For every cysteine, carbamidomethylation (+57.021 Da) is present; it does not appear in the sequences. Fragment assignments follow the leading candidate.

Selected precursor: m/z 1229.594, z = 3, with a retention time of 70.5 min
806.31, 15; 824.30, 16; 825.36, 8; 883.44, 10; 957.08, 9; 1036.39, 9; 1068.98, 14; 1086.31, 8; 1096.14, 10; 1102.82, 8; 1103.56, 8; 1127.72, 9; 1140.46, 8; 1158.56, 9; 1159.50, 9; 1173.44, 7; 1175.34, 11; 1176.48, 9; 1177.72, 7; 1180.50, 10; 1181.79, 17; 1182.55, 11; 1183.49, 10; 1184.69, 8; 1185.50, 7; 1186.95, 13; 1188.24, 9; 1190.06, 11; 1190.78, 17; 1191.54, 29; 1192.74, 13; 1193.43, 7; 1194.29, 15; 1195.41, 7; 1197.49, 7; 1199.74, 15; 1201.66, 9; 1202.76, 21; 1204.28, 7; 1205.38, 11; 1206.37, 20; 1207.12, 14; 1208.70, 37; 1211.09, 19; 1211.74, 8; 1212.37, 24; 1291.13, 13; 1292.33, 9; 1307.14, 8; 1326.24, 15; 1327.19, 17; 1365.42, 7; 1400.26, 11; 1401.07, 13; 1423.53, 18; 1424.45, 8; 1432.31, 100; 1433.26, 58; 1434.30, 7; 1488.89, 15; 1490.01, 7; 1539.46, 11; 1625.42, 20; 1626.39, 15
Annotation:
- 883.44: y9
- 1190.78: y21^2
- 1326.24: y24^2 +GTL
- 1432.31: y26^2 +PD
- 1488.89: y27^2 +I
- 1539.46: y28^2 +T
- 1625.42: y30^2 +GD
- 824.30: b9
- 1036.39: b11 +PD
- 1158.56: b22^2
- 825.36: b9 M+1
Match: APIGVGDTIPDGTLPYFDENDQM[+15.9949]QNVSIHSLAAGK
P(correct): 90%
Also possible: none
Modifications: oxidation on M23
Chemical formula: C160H248N42O56S
Theoretical neutral mass: 3685.7570 Da
Explained intensity: 25%
Bonds covered: 8 of 34
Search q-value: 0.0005
Precursor neutral mass: 3685.760 Da
Order not shown by the fragments: A1-V5, G6-D7, P10-D11, G12-L14, P15-Q22, M23-V26, S27-K35

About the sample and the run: Enzyme used for proteolysis: trypsin. The peptide ions were fragmented by CID. Fragments were measured at unit resolution, so match them within 0.5 m/z.